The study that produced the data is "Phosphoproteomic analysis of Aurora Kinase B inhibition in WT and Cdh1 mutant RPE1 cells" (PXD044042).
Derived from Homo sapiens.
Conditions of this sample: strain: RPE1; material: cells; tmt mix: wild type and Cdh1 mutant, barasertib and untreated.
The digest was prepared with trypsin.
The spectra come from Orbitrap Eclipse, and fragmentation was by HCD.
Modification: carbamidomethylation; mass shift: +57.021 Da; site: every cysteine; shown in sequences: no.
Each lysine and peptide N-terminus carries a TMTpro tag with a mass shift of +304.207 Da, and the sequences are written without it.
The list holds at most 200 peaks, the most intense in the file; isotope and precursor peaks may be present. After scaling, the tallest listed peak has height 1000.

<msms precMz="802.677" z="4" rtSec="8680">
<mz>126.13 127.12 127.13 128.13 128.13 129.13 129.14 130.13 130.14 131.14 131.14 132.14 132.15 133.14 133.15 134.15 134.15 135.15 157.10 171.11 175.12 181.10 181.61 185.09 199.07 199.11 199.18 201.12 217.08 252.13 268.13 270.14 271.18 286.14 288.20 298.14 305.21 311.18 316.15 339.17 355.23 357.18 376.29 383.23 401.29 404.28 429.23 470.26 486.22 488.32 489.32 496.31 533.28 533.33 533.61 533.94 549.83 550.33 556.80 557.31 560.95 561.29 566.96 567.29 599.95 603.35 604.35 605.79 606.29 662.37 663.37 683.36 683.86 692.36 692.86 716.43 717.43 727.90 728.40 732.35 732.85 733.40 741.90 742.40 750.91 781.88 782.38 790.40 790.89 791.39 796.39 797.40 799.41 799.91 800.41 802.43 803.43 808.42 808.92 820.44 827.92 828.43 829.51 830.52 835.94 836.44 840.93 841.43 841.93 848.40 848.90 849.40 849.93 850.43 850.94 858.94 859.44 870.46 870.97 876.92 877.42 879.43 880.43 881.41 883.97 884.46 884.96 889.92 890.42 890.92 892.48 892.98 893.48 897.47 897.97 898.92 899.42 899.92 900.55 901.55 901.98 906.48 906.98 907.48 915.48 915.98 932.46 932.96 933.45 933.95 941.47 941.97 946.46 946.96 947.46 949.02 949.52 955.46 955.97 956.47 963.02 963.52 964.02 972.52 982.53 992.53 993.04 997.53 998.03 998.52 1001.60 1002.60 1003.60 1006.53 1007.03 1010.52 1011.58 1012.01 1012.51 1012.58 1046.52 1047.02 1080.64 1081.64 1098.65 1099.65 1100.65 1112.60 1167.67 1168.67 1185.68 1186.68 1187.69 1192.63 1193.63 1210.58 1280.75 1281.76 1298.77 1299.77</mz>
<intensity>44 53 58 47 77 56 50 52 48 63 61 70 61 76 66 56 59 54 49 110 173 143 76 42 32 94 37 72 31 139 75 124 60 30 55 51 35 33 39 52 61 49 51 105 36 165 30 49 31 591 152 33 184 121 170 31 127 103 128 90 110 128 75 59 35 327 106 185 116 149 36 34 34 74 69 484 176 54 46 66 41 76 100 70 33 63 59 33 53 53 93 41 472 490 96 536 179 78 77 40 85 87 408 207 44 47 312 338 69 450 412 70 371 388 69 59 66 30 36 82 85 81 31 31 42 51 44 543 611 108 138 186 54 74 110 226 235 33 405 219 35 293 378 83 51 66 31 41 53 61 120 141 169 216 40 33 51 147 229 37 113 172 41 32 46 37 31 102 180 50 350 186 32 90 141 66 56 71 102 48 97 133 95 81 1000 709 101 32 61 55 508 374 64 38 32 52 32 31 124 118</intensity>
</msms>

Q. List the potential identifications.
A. VEEAS(ph)PGRPSSVDTLLSPTALIDSILR
Confidence: 99%
Could also be: none close

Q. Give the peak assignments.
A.
126.13 → tag reporter
127.12 → tag reporter
127.13 → tag reporter
128.13 → tag reporter
128.13 → tag reporter
129.13 → tag reporter
129.14 → tag reporter
130.13 → tag reporter
130.14 → tag reporter
131.14 → tag reporter
131.14 → tag reporter
132.14 → tag reporter
132.15 → tag reporter
133.14 → tag reporter
133.15 → tag reporter
134.15 → tag reporter
134.15 → tag reporter
135.15 → tag reporter
157.10 → int. PS-CO
171.11 → int. PT-CO
175.12 → y1
181.10 → int. PT-H2O
185.09 → int. PS
199.07 → int. DT-H2O
199.11 → int. PT
201.12 → int. LS
217.08 → int. DT
252.13 → int. PTA-H2O
268.13 → int. SPT-H2O
270.14 → int. PTA
271.18 → y2-NH3
286.14 → int. SPT
288.20 → y2
298.14 → int. VDT-H2O
305.21 → intact tag
311.18 → int. PGR
316.15 → int. VDT
357.18 → int. SPTA
376.29 → a1
383.23 → int. PTAL
401.29 → y3
404.28 → b1
429.23 → int. VDTL
486.22 → int. PSSVD
488.32 → y4
489.32 → y4 M+1
496.31 → int. PTALI
533.33 → b2
549.83 → y10²⁺
550.33 → y10²⁺ M+1
556.80 → b8-H3PO4²⁺
557.31 → b8-H3PO4²⁺ M+1
603.35 → y5
604.35 → y5 M+1
605.79 → b8²⁺
606.29 → b8²⁺ M+1
662.37 → b3
663.37 → b3 M+1
692.36 → b11-H3PO4²⁺
692.86 → b11-H3PO4²⁺ M+1
716.43 → y6
717.43 → y6 M+1
732.35 → b11-H2O²⁺
732.85 → b11-H2O²⁺ M+1
733.40 → b4
741.90 → b12-H3PO4²⁺
742.40 → b12-H3PO4²⁺ M+1
781.88 → b12-H2O²⁺
782.38 → b12-H2O²⁺ M+1
790.89 → b12²⁺
791.39 → b12²⁺ M+1
799.41 → b13-H3PO4²⁺
799.91 → b13-H3PO4²⁺ M+1
800.41 → b13-H3PO4²⁺ M+2
829.51 → y7
830.52 → y7 M+1
848.40 → b13²⁺
848.90 → b13²⁺ M+1
849.40 → b13²⁺ M+2
849.93 → b14-H3PO4²⁺
850.43 → b14-H3PO4²⁺ M+1
850.94 → b14-H3PO4²⁺ M+2
889.92 → b14-H2O²⁺
890.42 → b14-H2O²⁺ M+1
890.92 → b14-H2O²⁺ M+2
898.92 → b14²⁺
899.42 → b14²⁺ M+1
899.92 → b14²⁺ M+2
900.55 → y8
901.55 → y8 M+1
906.48 → b15-H3PO4²⁺
906.98 → b15-H3PO4²⁺ M+1
907.48 → b15-H3PO4²⁺ M+2
946.46 → b15-H2O²⁺
946.96 → b15-H2O²⁺ M+1
947.46 → b15-H2O²⁺ M+2
955.46 → b15²⁺
955.97 → b15²⁺ M+1
956.47 → b15²⁺ M+2
963.02 → b16-H3PO4²⁺
963.52 → b16-H3PO4²⁺ M+1
964.02 → b16-H3PO4²⁺ M+2
1001.60 → y9
1002.60 → y9 M+1
1003.60 → y9 M+2
1006.53 → b17-H3PO4²⁺
1007.03 → b17-H3PO4²⁺ M+1
1012.01 → b16²⁺
1012.51 → b16²⁺ M+1
1046.52 → b17-H2O²⁺
1047.02 → b17-H2O²⁺ M+1
1080.64 → y10-H2O
1081.64 → y10-H2O M+1
1098.65 → y10
1099.65 → y10 M+1
1100.65 → y10 M+2
1112.60 → b8-H3PO4
1167.67 → y11-H2O
1168.67 → y11-H2O M+1
1185.68 → y11
1186.68 → y11 M+1
1187.69 → y11 M+2
1210.58 → b8
1280.75 → y12-H2O
1281.76 → y12-H2O M+1
1298.77 → y12
1299.77 → y12 M+1

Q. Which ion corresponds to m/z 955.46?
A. You are looking at b15²⁺ at m/z 955.46, which corresponds to the first 15 residues (VEEASPGRPSSVDTL), charge 2+.

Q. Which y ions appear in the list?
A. y1, y2, y3, y4, y5, y6, y7, y8, y9, y10, y11 and y12.